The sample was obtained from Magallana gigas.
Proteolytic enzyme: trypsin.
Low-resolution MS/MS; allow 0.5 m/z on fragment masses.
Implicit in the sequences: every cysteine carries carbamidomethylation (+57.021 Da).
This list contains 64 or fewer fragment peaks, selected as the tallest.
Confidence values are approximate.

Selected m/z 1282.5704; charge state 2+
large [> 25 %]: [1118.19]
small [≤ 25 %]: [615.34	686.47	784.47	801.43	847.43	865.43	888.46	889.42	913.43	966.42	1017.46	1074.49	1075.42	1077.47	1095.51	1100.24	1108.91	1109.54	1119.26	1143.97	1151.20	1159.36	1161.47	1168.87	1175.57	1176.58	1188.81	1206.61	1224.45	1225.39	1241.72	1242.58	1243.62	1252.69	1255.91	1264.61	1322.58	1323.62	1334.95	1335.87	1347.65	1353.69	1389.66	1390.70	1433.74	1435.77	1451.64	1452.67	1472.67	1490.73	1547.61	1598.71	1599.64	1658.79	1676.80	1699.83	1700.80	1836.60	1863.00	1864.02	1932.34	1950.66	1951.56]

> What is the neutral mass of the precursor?
In daltons, 2563.126, from (m/z − 1.00728) × 2.

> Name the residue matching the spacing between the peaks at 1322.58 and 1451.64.
The spacing of 129.06 matches glutamate (E), whose residue mass is 129.04.

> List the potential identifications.
#1 DLTPSTSYTFEFTGESDAGEGQPK - secure

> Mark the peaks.
686.47  y7
784.47  y8-NH3
801.43  y8
847.43  b8-H2O
865.43  b8
888.46  y9
889.42  y9 M+1
966.42  b9
1017.46  y10
1074.49  y11
1075.42  y11 M+1
1095.51  b10-H2O
1118.19  y21++
1168.87  y22++
1175.57  y12
1176.58  y12 M+1
1242.58  b11
1243.62  b11 M+1
1322.58  y13
1323.62  y13 M+1
1389.66  b12
1390.70  b12 M+1
1433.74  y14-H2O
1451.64  y14
1452.67  y14 M+1
1472.67  b13-H2O
1490.73  b13
1547.61  b14
1598.71  y15
1599.64  y15 M+1
1658.79  b15-H2O
1676.80  b15
1699.83  y16
1700.80  y16 M+1
1863.00  y17
1864.02  y17 M+1